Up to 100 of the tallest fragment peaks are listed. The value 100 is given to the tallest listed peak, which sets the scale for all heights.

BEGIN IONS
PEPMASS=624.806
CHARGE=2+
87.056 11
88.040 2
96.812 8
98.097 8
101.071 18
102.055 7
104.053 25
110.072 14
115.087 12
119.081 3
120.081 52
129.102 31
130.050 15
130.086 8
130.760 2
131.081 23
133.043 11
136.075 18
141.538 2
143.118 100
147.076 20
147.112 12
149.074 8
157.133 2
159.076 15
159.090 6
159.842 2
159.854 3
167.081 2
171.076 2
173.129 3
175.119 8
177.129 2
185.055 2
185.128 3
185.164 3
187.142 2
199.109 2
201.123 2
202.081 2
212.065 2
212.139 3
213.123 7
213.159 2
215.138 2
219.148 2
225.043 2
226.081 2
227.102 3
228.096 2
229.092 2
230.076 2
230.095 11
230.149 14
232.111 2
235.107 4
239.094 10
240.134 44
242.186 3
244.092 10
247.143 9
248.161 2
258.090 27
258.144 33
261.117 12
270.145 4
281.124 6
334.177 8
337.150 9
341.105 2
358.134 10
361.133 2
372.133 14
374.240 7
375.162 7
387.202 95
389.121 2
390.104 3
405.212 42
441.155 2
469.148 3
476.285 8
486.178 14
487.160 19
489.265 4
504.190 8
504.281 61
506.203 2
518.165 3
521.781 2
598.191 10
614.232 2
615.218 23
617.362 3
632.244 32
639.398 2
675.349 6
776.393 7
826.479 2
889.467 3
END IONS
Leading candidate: [Carbamidomethyl]-ISFVIPC[Carbamidomethyl]NNQ (more likely than not, 75%); or none of these (less likely, 25%)
Observed mass: 1247.597 Da
Fragment ions: 87.056 imm N, 101.071 imm Q, 120.081 imm F, 130.050 y1-NH3, 133.043 imm C(cam), 143.118 a1, 147.076 y1, 185.164 int. VI-CO, 213.159 int. VI, 219.148 int. FV-CO, 229.092 int. NN, 230.095 int. PC[Carbamidomethyl]-CO, 230.149 a2, 235.107 int. SF, 240.134 b2-H2O, 244.092 y2-NH3, 247.143 int. FV, 258.090 int. PC[Carbamidomethyl], 258.144 b2, 261.117 y2, 334.177 int. SFV, 358.134 y3-NH3, 372.133 int. PC[Carbamidomethyl]N, 375.162 y3, 387.202 b3-H2O, 389.121 int. C[Carbamidomethyl]NN, 405.212 b3, 476.285 a4, 486.178 int. PC[Carbamidomethyl]NN, 504.281 b4, 518.165 y4-NH3, 615.218 y5-NH3, 617.362 b5, 632.244 y5

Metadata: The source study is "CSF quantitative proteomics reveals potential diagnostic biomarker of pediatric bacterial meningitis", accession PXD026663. This one is from Homo sapiens. Recorded for this sample: material: cerebrospinal fluid. The protease used was trypsin. MS instrument: Q Exactive. Charge deconvolution was applied to those fragments whose charge was readable.